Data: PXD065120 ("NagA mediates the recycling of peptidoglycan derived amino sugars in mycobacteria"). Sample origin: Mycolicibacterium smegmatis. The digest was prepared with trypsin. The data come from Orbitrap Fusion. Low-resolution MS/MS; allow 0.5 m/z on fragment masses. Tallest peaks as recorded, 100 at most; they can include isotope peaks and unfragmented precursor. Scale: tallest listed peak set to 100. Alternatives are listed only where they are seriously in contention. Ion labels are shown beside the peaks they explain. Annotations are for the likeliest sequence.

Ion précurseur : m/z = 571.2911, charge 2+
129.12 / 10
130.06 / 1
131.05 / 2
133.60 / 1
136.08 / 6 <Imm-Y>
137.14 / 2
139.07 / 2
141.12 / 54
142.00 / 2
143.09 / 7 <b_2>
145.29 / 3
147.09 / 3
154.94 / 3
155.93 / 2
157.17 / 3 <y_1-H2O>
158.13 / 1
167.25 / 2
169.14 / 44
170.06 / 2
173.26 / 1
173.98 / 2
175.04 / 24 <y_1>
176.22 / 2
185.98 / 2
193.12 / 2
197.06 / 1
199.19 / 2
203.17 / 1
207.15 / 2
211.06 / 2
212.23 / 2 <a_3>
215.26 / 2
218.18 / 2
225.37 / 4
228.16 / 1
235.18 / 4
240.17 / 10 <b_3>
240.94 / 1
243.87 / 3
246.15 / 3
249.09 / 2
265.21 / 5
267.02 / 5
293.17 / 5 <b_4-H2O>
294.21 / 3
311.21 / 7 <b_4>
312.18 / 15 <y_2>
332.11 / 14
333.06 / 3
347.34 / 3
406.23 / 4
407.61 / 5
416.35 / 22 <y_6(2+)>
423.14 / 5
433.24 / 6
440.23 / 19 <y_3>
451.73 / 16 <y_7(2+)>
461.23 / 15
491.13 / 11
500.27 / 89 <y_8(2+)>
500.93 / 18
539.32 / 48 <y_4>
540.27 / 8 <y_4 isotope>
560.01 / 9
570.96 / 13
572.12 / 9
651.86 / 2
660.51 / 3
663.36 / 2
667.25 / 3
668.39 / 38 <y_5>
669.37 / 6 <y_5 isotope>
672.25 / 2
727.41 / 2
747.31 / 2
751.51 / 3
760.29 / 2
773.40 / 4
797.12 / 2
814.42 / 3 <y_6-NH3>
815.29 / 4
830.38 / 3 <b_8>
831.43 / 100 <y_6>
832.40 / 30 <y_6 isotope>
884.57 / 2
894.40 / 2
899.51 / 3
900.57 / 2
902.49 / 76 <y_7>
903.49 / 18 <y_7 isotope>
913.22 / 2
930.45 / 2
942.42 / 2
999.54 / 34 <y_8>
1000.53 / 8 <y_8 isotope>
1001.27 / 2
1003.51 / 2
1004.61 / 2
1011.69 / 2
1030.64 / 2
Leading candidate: AAPAYEVQHR
Confidence in the match: secure
Cleavages seen: 8 of 9
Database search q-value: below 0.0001
Precursor neutral mass: 1140.568 Da
Residues the ladder does not order: none